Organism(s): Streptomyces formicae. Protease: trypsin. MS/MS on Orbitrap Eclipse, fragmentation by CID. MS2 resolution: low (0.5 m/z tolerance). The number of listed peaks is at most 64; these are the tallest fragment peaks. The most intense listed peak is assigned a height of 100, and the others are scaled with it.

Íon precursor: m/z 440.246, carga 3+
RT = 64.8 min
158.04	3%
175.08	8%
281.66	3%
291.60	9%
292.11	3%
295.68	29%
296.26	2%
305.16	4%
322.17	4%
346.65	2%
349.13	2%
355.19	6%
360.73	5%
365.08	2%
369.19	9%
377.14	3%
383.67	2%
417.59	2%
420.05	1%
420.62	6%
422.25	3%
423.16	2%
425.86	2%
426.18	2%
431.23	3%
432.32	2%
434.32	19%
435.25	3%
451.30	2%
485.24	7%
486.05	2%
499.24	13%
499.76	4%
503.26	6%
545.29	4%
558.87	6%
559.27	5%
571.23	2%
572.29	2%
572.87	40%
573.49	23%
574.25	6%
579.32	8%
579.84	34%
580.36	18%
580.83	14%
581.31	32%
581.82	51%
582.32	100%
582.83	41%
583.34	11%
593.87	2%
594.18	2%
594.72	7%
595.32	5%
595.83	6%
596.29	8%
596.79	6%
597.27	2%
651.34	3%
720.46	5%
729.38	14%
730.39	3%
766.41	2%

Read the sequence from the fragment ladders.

Precursor (3+) at m/z 440.246: neutral mass 1317.716 Da.

y ladder, read from the C-terminal end, beginning with water plus a proton (19.018):
y1 175.08: +156.06 = R
y2 322.17: +147.09 = F
y3 485.24: +163.07 = Y
y4 582.32: +97.08 = P
y5 729.38: +147.06 = F
Last y -> MH+ (whole peptide): 589.34 = a gap, perhaps E + R, or V + W, after taking off the terminal +304.21

That gives [589.34 Da]FPYFR; these steps do not settle the rest.

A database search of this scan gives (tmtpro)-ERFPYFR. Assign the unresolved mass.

589.34: (tmtpro)-ER, 589.351 by calculation
Its calculated mass is 1317.715 Da, and the precursor gives 1317.716.

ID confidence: very strong, 99%
Fragment assignments: 175.08 is y(1), 322.17 is y(2), 485.24 is y(3), 582.32 is y(4), 291.60 is y(4)++, 729.38 is y(5), 295.68 is b(2)++, 369.19 is b(3)++, 499.24 is b(5)++, 572.87 is b(6)++, 305.16 is y(2)-NH3, 486.05 is y(3) isotope, 730.39 is y(5) isotope